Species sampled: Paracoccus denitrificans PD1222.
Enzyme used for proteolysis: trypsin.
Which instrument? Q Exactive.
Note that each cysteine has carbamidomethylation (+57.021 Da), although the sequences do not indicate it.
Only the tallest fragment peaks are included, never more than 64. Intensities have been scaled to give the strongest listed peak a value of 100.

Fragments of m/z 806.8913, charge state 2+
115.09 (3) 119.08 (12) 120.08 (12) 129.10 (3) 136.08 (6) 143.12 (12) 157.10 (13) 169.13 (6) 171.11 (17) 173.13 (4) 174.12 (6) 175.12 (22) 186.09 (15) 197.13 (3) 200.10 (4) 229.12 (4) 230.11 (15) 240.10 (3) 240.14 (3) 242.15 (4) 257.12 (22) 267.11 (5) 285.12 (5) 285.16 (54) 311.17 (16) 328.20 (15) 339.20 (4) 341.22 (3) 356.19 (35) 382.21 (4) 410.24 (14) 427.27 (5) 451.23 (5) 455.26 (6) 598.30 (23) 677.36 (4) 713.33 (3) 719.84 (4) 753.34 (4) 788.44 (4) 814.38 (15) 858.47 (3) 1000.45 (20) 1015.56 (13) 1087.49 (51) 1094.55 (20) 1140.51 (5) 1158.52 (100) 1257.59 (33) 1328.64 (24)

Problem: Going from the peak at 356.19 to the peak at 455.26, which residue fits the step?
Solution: Subtraction gives 99.07, which matches the residue mass of valine (V) (99.07).

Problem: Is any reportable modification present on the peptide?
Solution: No, nothing to report.

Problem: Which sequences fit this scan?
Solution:
  VGQAVASWTDFFER [0.99]

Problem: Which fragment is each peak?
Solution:
120.08,immonium F
129.10,a2
143.12,int(AV-CO)
157.10,b2
171.11,int(AV)
175.12,y1
186.09,int(GQ)
200.10,int(QA)
242.15,int(AVA)
257.12,int(GQA)
285.16,b3
328.20,a4
356.19,b4
451.23,y3
455.26,b5
598.30,y4
713.33,y5
719.84,y12-H2O++
814.38,y6
1000.45,y7
1087.49,y8
1140.51,y9-H2O
1158.52,y9
1257.59,y10
1328.64,y11

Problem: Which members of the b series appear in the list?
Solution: b2, b3, b4 and b5.

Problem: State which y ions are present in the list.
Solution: y1, y3, y4, y5, y6, y7, y8, y9, y10 and y11.

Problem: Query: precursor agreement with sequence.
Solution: The m/z should be 806.8914 in theory, so the error is -0.1 ppm.